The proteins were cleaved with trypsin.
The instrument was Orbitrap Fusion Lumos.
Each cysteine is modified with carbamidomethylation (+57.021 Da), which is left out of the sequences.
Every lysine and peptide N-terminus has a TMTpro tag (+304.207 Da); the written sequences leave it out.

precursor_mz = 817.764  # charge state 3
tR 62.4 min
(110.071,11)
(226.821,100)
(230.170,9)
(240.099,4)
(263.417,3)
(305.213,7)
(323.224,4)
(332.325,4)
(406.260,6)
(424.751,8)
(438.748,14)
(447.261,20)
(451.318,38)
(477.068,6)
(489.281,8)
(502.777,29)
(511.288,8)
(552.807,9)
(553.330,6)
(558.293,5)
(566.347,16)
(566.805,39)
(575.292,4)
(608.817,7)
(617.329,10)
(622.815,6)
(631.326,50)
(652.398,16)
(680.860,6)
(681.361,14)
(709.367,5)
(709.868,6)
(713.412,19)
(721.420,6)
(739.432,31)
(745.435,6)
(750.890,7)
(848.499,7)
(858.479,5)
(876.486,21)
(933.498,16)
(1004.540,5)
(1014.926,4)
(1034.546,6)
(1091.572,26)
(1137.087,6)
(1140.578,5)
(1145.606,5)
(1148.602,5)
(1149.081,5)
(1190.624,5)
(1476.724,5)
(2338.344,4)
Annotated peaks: 451.32 y1 +K, 566.35 y2 +D, 713.41 y3 +F, 933.50 y5 +GY, 1034.55 y6 +T, 1091.57 y7 +G, 1190.62 y8 +V, 406.26 b1 +T, 553.33 b2 +F, 652.40 b3 +V, 739.43 b4 +S, 876.49 b5 +H, 438.75 b5(2+), 1004.54 b6 +Q, 502.78 b6(2+), 566.81 b7(2+) +Q, 631.33 b8(2+) +E, 680.86 b9(2+) +V, 709.37 b10(2+) +G, 721.42 b4-H2O, 858.48 b5-H2O, 558.29 b7-NH3(2+), 622.82 b8-NH3(2+), 750.89 b11-H2O(2+), 110.07 immonium H, 305.21 tag ion, 709.87 b10(2+) iso1
Match: TFVSHQQEVGTGYFDK
Conf.: likely
Not ruled out: TFVSHQQEVGTYGFDK (unlikely)
Two adjacent residues could be the other way round.
Measured neutral mass: 2450.270 Da